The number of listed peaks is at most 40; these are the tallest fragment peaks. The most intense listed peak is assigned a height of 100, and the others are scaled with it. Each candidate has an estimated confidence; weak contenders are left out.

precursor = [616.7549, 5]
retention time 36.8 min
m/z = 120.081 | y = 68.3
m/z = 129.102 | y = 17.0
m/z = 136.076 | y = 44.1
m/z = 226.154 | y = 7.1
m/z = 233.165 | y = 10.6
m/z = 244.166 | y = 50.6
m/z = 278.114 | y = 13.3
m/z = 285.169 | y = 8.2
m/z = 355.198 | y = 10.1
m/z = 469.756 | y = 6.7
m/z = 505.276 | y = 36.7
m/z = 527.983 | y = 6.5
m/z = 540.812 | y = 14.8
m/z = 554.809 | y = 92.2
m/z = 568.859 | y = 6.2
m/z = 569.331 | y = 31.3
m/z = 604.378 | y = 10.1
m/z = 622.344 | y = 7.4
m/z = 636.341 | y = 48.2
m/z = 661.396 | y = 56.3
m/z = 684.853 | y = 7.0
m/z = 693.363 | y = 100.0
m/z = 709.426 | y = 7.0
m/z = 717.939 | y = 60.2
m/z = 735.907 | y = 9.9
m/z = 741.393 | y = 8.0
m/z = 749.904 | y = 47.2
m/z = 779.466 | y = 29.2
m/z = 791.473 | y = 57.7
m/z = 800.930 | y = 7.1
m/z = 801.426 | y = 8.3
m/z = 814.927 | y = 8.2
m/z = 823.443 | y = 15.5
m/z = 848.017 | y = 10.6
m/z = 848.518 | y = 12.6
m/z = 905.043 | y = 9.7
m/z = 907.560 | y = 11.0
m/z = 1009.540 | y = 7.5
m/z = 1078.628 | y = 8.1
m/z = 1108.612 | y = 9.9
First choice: LGDKRPAAEAVYNLFINATKKPLPVEPK (99%)
PTMs: none; Elemental formula: C142H231N37O39; Backbone bonds with an ion: 14 of 27; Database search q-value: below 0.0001; Taxon: Akkermansia muciniphila; Precursor neutral mass: 3078.738 Da; Order taken from the database: L1-E9, T19-K20, P22-L23, P24-E26, P27-K28
Annotated peaks:
  120.081 imm. F
  129.102 y1-H2O
  136.076 imm. Y
  226.154 y2-H2O
  244.166 y2
  278.114 YN internal
  285.169 y5(2+)
  355.198 y3-H2O
  469.756 b9(2+)
  505.276 b10(2+)
  527.983 y14(3+)
  554.809 b11(2+)
  568.859 y10(2+)
  569.331 y5
  604.378 y11(2+)
  636.341 b12(2+)
  661.396 y12(2+)
  684.853 b13-NH3(2+)
  693.363 b13(2+)
  709.426 y13-NH3(2+)
  717.939 y13(2+)
  741.393 b14-NH3(2+)
  749.904 b14(2+)
  779.466 y7
  791.473 y14(2+)
  814.927 b15-NH3(2+)
  823.443 b15(2+)
  848.017 y15(2+)
  848.518 y15(2+)+i
  905.043 y16(2+)
  907.560 y8
  1009.540 b10
  1108.612 b11

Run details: This sample is of Akkermansia muciniphila ATCC BAA-835 origin. Sample conditions: strain: MucT (ATCC BAA-835); material: cells; medium: basal medium; treatment: vehicle control; time: 21 h. Cleavage enzyme: trypsin. Instrument and fragmentation method: Orbitrap Exploris 480, HCD.